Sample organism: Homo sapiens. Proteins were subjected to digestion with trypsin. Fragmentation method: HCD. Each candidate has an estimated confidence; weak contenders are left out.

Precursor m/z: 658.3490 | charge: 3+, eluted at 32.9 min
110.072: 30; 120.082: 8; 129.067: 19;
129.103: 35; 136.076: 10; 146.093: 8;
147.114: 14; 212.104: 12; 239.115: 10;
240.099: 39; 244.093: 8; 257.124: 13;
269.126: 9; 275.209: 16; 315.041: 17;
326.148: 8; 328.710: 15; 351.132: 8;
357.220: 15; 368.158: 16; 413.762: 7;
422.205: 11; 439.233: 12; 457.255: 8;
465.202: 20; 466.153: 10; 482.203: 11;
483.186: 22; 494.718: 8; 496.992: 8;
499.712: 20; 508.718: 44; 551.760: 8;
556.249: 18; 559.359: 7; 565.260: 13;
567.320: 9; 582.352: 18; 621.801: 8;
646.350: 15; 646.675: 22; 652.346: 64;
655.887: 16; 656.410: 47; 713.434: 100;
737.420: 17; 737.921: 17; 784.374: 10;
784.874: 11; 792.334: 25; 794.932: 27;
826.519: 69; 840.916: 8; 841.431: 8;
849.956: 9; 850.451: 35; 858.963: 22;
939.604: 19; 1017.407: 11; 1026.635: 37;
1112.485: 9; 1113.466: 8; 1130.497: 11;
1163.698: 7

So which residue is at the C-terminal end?
Lysine (K).

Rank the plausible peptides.
QQQDYFHSILGPGNIKK - near certain

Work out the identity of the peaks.
147.114 (y1 +K), 275.209 (y2 +K), 559.359 (y5 +GNI), 656.410 (y6 +P), 328.710 (y6²⁺), 713.434 (y7 +G), 357.220 (y7²⁺), 826.519 (y8 +L), 413.762 (y8²⁺), 939.604 (y9 +I), 1026.635 (y10 +S), 1163.698 (y11 +H), 582.352 (y11²⁺), 655.887 (y12²⁺ +F), 737.420 (y13²⁺ +Y), 794.932 (y14²⁺ +D), 858.963 (y15²⁺ +Q), 257.124 (b2 +QQ), 129.103 (y1-H2O), 849.956 (y15-H2O²⁺), 850.451 (y15-NH3²⁺), 239.115 (b2-H2O), 240.099 (b2-NH3), 368.158 (b3-NH3), 482.203 (b4-H2O), 483.186 (b4-NH3), 792.334 (b6-H2O), 465.202 (b7-H2O²⁺), 1017.407 (b8-NH3), 508.718 (b8-H2O²⁺), 1130.497 (b9-NH3), 565.260 (b9-H2O²⁺), 621.801 (b10-H2O²⁺), 784.374 (b14-H2O²⁺), 840.916 (b15-H2O²⁺), 652.346 (p-H2O³⁺), 212.104 (internal GPG), 244.093 (internal QD), 269.126 (internal PGN), 326.148 (internal GPGN), 110.072 (imm(H)), 120.082 (imm(F)), 136.076 (imm(Y)), 737.921 (y13²⁺ M+1), 784.874 (b14-H2O²⁺ M+1)

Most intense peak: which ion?
m/z 713.434: y7, the last 7 residues (GPGNIKK), charge 1+.